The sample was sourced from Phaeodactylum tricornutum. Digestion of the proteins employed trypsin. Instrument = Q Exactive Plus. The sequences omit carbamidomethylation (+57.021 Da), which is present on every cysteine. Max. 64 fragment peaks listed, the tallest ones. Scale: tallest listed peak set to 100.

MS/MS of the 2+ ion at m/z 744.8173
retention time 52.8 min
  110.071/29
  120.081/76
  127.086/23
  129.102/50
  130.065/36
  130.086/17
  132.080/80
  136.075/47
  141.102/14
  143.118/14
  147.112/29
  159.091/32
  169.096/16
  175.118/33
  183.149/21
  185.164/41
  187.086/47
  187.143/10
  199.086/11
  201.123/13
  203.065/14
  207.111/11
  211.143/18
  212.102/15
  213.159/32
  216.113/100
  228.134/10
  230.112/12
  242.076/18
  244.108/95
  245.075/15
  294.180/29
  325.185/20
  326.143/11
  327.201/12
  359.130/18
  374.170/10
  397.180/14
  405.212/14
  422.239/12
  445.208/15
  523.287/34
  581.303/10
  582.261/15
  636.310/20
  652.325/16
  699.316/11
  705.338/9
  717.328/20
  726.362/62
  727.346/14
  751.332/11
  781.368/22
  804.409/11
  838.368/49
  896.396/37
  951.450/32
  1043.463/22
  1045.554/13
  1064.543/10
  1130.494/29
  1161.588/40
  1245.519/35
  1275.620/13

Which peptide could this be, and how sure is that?
GWDSFDEETQFK, confident, 99%

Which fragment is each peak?
120.081 = F immonium | 129.102 = y1-H2O | 130.086 = y1-NH3 | 147.112 = y1 | 159.091 = W immonium | 216.113 = a2 | 244.108 = b2 | 294.180 = y2 | 359.130 = b3 | 405.212 = y3-NH3 | 422.239 = y3 | 523.287 = y4 | 652.325 = y5 | 781.368 = y6 | 896.396 = y7 | 1043.463 = y8 | 1130.494 = y9 | 1245.519 = y10

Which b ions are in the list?
b2 and b3.

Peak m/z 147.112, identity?
The identity of the m/z 147.112 peak is y1: the last residue (K), charge 1+.

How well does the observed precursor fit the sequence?
Calculated m/z: 744.8175; error: -0.3 ppm.